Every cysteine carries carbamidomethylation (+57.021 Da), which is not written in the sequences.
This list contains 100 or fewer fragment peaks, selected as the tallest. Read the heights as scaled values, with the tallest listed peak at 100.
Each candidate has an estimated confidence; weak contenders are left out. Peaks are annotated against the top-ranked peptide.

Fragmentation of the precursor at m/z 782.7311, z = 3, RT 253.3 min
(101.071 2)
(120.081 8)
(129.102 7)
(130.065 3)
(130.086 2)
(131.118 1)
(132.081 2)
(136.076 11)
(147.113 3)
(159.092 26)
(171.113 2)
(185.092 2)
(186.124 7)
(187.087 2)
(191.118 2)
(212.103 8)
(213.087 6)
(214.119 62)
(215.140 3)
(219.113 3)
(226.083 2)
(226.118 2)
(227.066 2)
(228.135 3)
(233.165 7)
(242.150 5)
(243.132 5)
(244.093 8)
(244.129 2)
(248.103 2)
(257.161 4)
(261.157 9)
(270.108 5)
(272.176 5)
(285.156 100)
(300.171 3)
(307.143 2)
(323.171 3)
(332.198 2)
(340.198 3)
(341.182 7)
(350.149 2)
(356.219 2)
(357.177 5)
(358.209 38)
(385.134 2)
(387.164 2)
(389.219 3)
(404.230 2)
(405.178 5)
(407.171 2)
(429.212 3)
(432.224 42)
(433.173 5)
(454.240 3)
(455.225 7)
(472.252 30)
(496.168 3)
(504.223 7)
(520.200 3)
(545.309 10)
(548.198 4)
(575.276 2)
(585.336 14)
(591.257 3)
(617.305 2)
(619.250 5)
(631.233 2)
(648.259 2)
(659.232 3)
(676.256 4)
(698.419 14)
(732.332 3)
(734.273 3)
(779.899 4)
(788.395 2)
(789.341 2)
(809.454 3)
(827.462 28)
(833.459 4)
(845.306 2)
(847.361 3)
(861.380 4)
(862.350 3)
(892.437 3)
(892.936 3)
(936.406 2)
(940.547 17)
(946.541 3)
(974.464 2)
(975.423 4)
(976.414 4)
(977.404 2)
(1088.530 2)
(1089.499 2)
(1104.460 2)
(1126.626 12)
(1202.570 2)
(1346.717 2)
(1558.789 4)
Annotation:
| m/z | ion |
|---|---|
| 147.11 | y1 |
| 261.16 | y2 |
| 358.21 | y3 |
| 472.25 | y4 |
| 585.34 | y5 |
| 698.42 | y6 |
| 827.46 | y7 |
| 940.55 | y8 |
| 1126.63 | y9 |
| 1346.72 | y11 |
| 1558.79 | y13 |
| 779.90 | y13 2+ |
| 214.12 | b2 |
| 285.16 | b3 |
| 432.22 | b4 |
| 545.31 | b5 |
| 788.40 | b7 |
| 129.10 | y1-H2O |
| 130.09 | y1-NH3 |
| 244.13 | y2-NH3 |
| 340.20 | y3-H2O |
| 341.18 | y3-NH3 |
| 454.24 | y4-H2O |
| 455.23 | y4-NH3 |
| 809.45 | y7-H2O |
| 892.44 | y15-H2O 2+ |
| 892.94 | y15-NH3 2+ |
| 186.12 | a2 |
| 257.16 | a3 |
| 404.23 | a4 |
| 185.09 | int(DP-CO) |
| 191.12 | int(AF-CO) |
| 212.10 | int(NP) |
| 213.09 | int(DP) |
| 215.14 | int(IE-CO) |
| 219.11 | int(AF) |
| 228.14 | int(LN) |
| 242.15 | int(IQ) |
| 243.13 | int(IE) |
| 244.09 | int(QD) |
| 270.11 | int(PDG) |
| 272.18 | int(WI-CO) |
| 300.17 | int(WI) |
| 332.20 | int(LAF) |
| 350.15 | int(YW) |
| 356.22 | int(IEI) |
| 357.18 | int(IQD) |
| 385.13 | int(DPDG) |
| 389.22 | int(FIQ) |
| 407.17 | int(GYW) |
| 429.21 | int(WIE) |
| 433.17 | int(PDGY) |
| 619.25 | int(PDGYW) |
| 732.33 | int(PDGYWI) |
| 101.07 | imm(Q) |
| 120.08 | imm(F) |
| 136.08 | imm(Y) |
| 159.09 | imm(W) |
Suggested sequence: [Carbamyl]-GLAFIQDPDGYWIEILNPNK
Probability correct: 0.99
PTMs: carbamylation on the N-terminus | Molecular formula: C109H160N26O32 | Matched intensity: 83% | Cleavages seen: 15 of 19 | Protein match: Lactoylglutathione lyase (GLO1, Q04760) | Location: 160-179 | Species: Homo sapiens | Precursor neutral mass: 2345.171 Da | Order not fixed by the main ion series: G1-L2, Q6-D7, P8-D9, G10-Y11

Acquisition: The sample material stems from Homo sapiens. Sample details: material: cell line; strain: SNU119. Enzyme used for proteolysis: trypsin. The peptide ions were fragmented by HCD.